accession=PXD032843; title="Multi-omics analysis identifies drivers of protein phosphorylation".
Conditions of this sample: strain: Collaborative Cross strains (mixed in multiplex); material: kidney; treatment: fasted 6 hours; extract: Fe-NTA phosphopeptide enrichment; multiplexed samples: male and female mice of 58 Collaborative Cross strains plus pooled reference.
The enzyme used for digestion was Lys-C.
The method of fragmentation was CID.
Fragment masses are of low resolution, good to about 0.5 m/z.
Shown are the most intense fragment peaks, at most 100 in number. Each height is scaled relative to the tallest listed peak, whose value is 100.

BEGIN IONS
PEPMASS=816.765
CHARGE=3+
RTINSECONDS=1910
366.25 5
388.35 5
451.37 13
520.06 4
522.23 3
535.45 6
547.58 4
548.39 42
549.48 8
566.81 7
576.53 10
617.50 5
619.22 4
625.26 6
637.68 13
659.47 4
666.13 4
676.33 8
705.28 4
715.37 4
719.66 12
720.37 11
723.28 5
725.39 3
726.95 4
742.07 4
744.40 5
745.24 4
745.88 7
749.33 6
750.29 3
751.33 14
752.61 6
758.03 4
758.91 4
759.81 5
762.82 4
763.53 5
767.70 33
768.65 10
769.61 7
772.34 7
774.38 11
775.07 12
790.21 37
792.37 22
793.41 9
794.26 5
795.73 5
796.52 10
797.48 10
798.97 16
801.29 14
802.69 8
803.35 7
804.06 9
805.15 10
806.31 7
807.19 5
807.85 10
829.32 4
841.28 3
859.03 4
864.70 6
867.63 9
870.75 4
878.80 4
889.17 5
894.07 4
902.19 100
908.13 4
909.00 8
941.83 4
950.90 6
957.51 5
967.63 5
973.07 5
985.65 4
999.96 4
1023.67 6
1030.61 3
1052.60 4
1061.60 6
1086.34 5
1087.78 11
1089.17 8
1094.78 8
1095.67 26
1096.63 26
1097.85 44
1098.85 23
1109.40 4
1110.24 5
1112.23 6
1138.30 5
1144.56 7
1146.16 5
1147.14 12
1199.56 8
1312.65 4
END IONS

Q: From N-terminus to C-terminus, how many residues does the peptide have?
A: A total of 15 residues.

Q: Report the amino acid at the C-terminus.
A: Lysine, i.e. K.

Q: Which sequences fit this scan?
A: [TMTpro]-TESTYLAEIHRQS[Phospho]PK[TMTpro] (confidence 0.99)

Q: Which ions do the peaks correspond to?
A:
- y1, 451.37
- y2, 548.39
- y3, 715.37
- y13^2, 957.51
- b2, 535.45
- b4, 723.28
- b8, 1199.56
- b9, 1312.65
- b12^2, 867.63
- y7-H3PO4^2, 576.53
- b13-H3PO4^2, 902.19
- y2 M+1, 549.48

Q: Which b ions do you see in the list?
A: b2, b4, b8, b9 and b12.

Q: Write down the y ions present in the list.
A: y1, y2, y3 and y13.